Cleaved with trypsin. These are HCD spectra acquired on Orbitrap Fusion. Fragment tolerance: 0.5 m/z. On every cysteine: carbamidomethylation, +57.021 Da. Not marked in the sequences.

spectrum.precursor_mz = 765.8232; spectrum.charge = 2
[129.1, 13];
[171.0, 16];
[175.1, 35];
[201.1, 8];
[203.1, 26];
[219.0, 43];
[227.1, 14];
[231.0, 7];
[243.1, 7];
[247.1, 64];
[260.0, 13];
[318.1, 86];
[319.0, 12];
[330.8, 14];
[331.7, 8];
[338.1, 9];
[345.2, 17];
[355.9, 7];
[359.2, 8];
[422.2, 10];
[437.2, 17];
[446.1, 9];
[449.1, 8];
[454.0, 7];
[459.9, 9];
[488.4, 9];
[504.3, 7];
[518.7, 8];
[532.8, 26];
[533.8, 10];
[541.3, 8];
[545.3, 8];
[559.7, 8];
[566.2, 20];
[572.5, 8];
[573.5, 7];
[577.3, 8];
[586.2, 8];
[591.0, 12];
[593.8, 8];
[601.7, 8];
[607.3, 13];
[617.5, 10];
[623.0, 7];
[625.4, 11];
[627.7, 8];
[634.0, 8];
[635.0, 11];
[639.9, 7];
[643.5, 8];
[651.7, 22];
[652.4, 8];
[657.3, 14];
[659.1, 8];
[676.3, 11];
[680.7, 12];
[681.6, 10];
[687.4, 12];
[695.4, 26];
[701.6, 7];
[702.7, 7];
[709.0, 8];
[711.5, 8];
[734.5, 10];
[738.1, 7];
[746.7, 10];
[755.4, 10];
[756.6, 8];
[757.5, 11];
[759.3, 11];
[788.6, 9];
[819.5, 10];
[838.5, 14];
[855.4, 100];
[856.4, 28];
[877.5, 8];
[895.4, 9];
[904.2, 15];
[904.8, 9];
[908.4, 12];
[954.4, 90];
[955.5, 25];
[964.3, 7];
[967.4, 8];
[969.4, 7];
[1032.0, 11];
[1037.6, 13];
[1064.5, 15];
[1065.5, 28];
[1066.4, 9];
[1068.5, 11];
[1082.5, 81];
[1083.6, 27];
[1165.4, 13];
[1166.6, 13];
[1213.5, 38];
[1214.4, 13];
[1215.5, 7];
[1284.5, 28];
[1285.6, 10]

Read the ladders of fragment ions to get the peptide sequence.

Since the precursor at m/z 765.8232 has charge 2+, its neutral mass is 1529.632 Da.

The y ladder begins at 19.018 (water plus a proton) and is read from the C-terminus:
y1 175.1: +156.1 = R
y3 437.2: +262.1 = tentatively D + F, or D + M(+15.99), or M + M, or V + Y, order unknown
y4 566.2: +129.0 = E
y5 695.4: +129.2 = E
y6 855.4: +160.0 = C(+57.02)
y7 954.4: +99.0 = V
y8 1082.5: +128.1 = K/Q
y9 1213.5: +131.0 = M
y10 1284.5: +71.0 = A
Whole peptide (MH+) minus the last y ion: 246.1 = tentatively D + M, or F + V, or M(+15.99) + V, order unknown

b series from the N-terminal end, starting value H+ (1.007):
b2 247.1: +246.1 = tentatively D + M, or F + V, or M(+15.99) + V, order unknown
b3 318.1: +71.0 = A
b4 449.1: +131.0 = M
b5 577.3: +128.2 = K/Q
b6 676.3: +99.0 = V

Reading, N- to C-terminus: [246.1 Da]AM(K/Q)VCEE[262.1 Da]R (unresolved stretches are given as masses).

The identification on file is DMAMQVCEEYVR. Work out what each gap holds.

Gap 246.1 -> DM (246.067)
Gap 262.1 -> YV (262.132)
Total: 1529.631 Da calculated, 1529.632 Da from the precursor.

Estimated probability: 0.99
Peak assignments: 175.1 y1; 437.2 y3; 566.2 y4; 695.4 y5; 855.4 y6; 954.4 y7; 1082.5 y8; 1213.5 y9; 607.3 y9^2; 1284.5 y10; 247.1 b2; 318.1 b3; 449.1 b4; 577.3 b5; 676.3 b6; 219.0 a2; 856.4 y6 M+1; 955.5 y7 M+1; 1083.6 y8 M+1; 1214.4 y9 M+1; 1285.6 y10 M+1